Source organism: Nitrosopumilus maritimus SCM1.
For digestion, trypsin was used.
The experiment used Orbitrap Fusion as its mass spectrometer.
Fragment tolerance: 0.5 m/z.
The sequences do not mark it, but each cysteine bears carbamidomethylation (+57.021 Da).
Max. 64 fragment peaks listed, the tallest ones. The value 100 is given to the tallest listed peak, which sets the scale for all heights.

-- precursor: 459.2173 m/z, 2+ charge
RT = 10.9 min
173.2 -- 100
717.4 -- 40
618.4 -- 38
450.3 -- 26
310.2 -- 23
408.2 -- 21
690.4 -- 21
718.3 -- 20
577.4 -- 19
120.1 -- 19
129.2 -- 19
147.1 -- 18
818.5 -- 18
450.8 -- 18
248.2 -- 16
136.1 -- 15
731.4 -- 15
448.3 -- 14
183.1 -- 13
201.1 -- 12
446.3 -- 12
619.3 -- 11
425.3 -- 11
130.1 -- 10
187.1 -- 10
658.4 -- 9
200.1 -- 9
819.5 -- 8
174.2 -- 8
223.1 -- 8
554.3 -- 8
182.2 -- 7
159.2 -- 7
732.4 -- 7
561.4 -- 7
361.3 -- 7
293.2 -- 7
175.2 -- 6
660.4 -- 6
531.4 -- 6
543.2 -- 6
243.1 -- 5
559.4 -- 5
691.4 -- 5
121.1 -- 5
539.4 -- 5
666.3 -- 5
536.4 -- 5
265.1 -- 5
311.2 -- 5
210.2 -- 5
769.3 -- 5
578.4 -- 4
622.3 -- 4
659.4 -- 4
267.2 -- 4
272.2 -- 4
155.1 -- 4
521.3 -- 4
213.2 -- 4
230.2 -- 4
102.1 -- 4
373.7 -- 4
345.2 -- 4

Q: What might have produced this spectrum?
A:
1. SIYEDYK (99%)

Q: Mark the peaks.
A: 147.1: y1 | 310.2: y2 | 425.3: y3 | 554.3: y4 | 717.4: y5 | 201.1: b2 | 129.2: y1-H2O | 293.2: y2-NH3 | 408.2: y3-NH3 | 536.4: y4-H2O | 183.1: b2-H2O | 173.2: a2 | 450.3: parent-H2O²⁺ | 136.1: imm. Y | 718.3: y5+i

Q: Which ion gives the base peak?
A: The ion a2 gives the peak at m/z 173.2; it corresponds to the first 2 residues (SI), charge 1+, minus CO.